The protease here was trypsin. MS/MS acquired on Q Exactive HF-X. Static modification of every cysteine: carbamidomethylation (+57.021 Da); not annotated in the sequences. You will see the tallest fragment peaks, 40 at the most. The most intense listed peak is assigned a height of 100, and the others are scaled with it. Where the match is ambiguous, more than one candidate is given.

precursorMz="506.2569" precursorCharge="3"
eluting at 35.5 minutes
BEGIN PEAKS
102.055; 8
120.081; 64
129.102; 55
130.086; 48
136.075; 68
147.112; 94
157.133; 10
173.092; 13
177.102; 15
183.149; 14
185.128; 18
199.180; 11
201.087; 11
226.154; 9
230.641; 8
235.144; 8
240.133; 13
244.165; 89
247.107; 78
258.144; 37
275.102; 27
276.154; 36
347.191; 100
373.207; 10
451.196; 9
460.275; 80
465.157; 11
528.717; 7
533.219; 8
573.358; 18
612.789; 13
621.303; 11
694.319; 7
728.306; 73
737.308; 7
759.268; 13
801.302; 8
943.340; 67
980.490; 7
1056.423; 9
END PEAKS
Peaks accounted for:
102.055  Imm-E
129.102  y1-H2O
130.086  y1-NH3
136.075  Imm-Y
147.112  y1
258.144  y2-H2O
276.154  y2
373.207  y3
612.789  b10-NH3²⁺
621.303  b10²⁺
980.490  y8
Rank 1: YPIYGVQWHPEK
Match confidence: 90%
Lower-ranked matches: none in contention
Modified residues: none; Theoretical neutral mass: 1515.7510 Da; Mass error: -1.4 ppm; Explained intensity: 32%; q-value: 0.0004; Neutral mass: 1515.749 Da